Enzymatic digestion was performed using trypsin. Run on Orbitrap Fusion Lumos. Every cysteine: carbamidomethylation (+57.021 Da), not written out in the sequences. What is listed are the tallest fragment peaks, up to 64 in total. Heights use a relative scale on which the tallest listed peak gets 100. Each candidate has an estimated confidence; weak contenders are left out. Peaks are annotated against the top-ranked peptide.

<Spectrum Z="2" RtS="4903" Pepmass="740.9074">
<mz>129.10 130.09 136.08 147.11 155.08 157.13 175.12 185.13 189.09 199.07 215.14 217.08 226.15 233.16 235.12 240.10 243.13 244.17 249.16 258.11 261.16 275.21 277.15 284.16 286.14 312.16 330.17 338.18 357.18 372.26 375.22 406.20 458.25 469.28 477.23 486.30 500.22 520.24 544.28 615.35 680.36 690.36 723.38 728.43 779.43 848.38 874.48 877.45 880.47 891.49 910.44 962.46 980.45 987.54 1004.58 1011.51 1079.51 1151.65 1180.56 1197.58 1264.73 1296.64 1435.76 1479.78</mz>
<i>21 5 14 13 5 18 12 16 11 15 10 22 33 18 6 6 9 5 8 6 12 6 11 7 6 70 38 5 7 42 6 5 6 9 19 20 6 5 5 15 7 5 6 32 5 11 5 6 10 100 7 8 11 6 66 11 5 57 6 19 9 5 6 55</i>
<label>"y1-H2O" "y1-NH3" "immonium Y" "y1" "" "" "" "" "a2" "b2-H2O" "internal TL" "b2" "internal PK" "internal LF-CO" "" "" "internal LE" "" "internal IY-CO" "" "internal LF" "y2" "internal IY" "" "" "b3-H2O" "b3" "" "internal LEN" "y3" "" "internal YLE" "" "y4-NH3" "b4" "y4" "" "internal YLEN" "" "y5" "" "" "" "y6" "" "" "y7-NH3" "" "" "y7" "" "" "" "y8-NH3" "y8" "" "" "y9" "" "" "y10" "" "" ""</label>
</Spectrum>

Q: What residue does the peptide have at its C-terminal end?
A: The residue is lysine (K).

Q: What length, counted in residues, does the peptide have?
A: Number of residues: 12.

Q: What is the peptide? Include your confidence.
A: DTLFIYLENPKK [0.99]
Probable second peptide in the scan: AIVGEMTVEQLYK [z=2] - b2 185.13, y5 680.36, y6 779.43, y7 880.47, y10 1197.58